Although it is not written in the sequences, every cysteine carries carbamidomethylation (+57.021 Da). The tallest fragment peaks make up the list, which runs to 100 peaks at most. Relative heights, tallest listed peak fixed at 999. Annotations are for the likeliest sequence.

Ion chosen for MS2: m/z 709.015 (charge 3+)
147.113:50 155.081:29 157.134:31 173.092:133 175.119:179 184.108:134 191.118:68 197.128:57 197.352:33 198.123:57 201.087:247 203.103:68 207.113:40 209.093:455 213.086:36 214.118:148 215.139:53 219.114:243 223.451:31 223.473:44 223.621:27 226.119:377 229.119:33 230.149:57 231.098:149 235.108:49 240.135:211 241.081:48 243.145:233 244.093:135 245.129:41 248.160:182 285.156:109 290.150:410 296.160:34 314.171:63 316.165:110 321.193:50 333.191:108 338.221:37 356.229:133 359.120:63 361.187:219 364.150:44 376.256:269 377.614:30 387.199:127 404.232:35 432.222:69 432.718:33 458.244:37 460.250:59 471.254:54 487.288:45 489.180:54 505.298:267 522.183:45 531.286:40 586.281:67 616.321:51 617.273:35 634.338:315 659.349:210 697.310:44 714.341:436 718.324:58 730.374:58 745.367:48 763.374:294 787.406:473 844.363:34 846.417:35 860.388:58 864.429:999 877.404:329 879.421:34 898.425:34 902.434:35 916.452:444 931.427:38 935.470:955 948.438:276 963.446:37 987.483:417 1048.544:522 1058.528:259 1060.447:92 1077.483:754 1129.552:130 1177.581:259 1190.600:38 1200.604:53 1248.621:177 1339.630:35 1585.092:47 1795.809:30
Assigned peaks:
147.113,y1
248.160,y2
376.256,y3
505.298,y4
634.338,y5
763.374,y6
864.429,y7
432.718,y7^2
935.470,y8
1048.544,y9
1177.581,y10
1248.621,y11
243.145,b2
356.229,b3
471.254,b4
586.281,b5
714.341,b6
877.404,b7
948.438,b8
1077.483,b9
230.149,y2-H2O
487.288,y4-H2O
616.321,y5-H2O
745.367,y6-H2O
846.417,y7-H2O
226.119,b2-NH3
338.221,b3-H2O
697.310,b6-NH3
860.388,b7-NH3
1060.447,b9-NH3
155.081,internal AT-H2O
173.092,internal AT
201.087,internal AE
203.103,internal TE-CO
207.113,internal YA-CO
213.086,internal TE-H2O
229.119,internal LD
231.098,internal TE
235.108,internal YA
244.093,internal DQ
296.160,internal AEL-H2O
314.171,internal AEL
359.120,internal DDQ
364.150,internal YAE
489.180,internal TEEE
522.183,internal DDQY
Peptide candidates:
* NKLDDQYAELATEEEKTK (prob. 99%)
PTMs: none
Explained intensity: 60%
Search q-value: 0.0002
Protein: Heat shock protein Hsp88 (BJF96_g2480, A0A2J8CB36)
Protein positions: 597-614
Precursor neutral mass: 2124.023 Da
Stretches of unproven order: N1-K2

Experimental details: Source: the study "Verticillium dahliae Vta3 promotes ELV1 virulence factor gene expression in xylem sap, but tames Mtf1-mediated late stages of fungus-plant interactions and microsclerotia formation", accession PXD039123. Sampled organism(s): Verticillium dahliae JR2. Conditions of this sample: strain: JR2; material: mycelium; medium: potato dextrose medium; time: 5 days growth; extract: GFP-Trap pull-down eluate. The sample was digested using trypsin. Instrument = Q Exactive HF. These are deconvoluted peaks, so an ion of higher charge, the precursor included, can appear at its 1+ m/z.